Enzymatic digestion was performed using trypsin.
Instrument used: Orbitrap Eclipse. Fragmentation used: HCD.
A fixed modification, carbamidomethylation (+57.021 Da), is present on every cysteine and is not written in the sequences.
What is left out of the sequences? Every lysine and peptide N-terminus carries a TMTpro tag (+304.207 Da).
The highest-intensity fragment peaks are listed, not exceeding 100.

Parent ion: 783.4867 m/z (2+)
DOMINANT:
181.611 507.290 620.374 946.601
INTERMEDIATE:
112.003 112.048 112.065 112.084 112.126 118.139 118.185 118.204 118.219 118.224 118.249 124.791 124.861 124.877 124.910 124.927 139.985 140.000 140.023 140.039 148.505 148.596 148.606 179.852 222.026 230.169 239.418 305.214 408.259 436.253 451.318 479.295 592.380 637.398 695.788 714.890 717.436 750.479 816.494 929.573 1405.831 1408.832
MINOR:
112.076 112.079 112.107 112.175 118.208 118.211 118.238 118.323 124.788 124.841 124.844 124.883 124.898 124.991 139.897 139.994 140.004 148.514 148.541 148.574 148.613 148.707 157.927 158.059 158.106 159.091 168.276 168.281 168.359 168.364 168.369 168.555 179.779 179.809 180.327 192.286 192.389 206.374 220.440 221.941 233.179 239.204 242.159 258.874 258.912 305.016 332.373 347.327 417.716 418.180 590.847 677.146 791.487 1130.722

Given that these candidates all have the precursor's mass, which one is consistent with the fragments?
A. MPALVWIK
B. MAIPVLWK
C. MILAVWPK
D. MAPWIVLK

The answer is MAIPVLWK, option B. Looking at matched b and y ions, we get 6 for A, 10 for B, 3 for C and 4 for D.

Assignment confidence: 99%
Peak assignments: y1 (451.318), y2 (637.398), y3 (750.479), y5 (946.601), y7 (1130.722), b1 (436.253), b2 (507.290), b3 (620.374), b5 (816.494), b6 (929.573), a1 (408.259), a2 (479.295), a3 (592.380), imm(W) (159.091), whole tag (305.214)